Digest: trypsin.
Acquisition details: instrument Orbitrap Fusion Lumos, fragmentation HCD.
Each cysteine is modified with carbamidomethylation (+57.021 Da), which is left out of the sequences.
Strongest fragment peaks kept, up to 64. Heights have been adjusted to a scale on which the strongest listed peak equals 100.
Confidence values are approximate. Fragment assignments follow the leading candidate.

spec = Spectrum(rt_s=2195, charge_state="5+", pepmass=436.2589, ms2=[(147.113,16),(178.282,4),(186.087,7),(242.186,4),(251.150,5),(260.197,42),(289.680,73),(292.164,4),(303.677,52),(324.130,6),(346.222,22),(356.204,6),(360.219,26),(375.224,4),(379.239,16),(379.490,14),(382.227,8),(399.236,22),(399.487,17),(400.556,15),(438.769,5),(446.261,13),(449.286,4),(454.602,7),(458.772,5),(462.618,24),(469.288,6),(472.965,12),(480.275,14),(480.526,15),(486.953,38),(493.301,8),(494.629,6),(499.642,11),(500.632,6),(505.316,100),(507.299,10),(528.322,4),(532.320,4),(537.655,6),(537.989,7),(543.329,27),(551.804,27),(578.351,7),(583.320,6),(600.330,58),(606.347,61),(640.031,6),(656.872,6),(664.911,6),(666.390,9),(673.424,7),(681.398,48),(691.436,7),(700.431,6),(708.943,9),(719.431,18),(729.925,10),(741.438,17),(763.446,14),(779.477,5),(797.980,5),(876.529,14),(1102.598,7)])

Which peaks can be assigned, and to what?
y1 (147.113); y2-H2O (242.186); y2 (260.197); y5²⁺ (292.164); b5²⁺ (303.677); int(HAD) (324.130); b3 (356.204); b6²⁺ (360.219); y3 (375.224); y4 (446.261); y12³⁺ (454.602); b4 (469.288); y13³⁺ (486.953); b13³⁺ (494.629); b14³⁺ (532.320); a5 (578.351); y5 (583.320); b5 (606.347); b17³⁺ (640.031); int(PVRLAE) (666.390); y12²⁺ (681.398); a6 (691.436); b6 (719.431); y13²⁺ (729.925); b13²⁺ (741.438); b14²⁺ (797.980)

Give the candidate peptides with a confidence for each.
AQRLHLPPVRLAELHADLK
Confidence: 0.99

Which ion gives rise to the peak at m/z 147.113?
That's y1 at m/z 147.113, in other words the last residue (K), charge 1+.

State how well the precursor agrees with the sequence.
m/z calculated: 436.2591. Resulting error: -0.5 ppm.